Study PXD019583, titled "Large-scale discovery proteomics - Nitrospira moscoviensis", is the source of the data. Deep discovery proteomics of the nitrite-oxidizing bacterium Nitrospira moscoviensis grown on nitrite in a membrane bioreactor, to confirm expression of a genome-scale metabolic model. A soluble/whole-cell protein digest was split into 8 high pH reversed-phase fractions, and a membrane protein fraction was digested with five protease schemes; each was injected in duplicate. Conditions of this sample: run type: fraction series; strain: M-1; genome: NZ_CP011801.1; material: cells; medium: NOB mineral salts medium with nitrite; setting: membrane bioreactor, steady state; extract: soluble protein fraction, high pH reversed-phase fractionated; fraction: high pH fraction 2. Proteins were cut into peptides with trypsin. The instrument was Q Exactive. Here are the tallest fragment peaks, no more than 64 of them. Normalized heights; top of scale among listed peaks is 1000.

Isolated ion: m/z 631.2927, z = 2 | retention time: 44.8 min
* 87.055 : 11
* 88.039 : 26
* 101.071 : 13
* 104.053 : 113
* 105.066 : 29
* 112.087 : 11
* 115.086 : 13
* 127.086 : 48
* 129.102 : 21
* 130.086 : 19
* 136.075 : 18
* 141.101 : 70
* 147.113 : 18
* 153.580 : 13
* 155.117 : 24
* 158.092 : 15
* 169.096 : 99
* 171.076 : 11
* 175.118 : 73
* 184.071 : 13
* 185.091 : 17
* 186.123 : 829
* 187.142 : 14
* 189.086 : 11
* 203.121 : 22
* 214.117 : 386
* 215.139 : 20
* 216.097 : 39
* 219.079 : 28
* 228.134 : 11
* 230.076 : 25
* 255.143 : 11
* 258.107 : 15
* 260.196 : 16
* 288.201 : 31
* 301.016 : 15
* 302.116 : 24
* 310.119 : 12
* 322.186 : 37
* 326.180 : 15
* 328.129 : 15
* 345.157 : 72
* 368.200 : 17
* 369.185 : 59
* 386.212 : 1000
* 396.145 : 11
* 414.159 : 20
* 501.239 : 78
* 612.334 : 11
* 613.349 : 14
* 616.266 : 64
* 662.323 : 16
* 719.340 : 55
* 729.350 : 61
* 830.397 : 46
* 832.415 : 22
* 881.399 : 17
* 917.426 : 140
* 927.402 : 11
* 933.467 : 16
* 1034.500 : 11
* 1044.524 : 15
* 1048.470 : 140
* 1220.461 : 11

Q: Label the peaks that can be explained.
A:
  175.118 y1 +R
  386.212 y4 +PGG
  501.239 y5 +D
  616.266 y6 +D
  729.350 y7 +L
  830.397 y8 +T
  917.426 y9 +S
  1048.470 y10 +M
  214.117 b2 +NV
  345.157 b3 +M
  158.092 y1-NH3
  368.200 y4-H2O
  369.185 y4-NH3
  328.129 b3-NH3
  87.055 a1
  186.123 a2
  171.076 internal-ST-H2O
  187.142 internal-TL-CO
  189.086 internal-ST
  215.139 internal-TL
  219.079 internal-MS
  88.039 immonium D
  104.053 immonium M
  112.087 immonium R-NH3

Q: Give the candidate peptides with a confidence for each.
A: {"NVMSTLDDPGGR": "99%"}

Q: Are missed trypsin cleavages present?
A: Count: 0.

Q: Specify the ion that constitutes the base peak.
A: The ion at m/z 386.212 is y4, corresponding to the last 4 residues (PGGR), charge 1+.

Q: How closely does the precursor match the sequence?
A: Expected m/z 631.2957; deviation -4.8 ppm.

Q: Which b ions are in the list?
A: b2 and b3.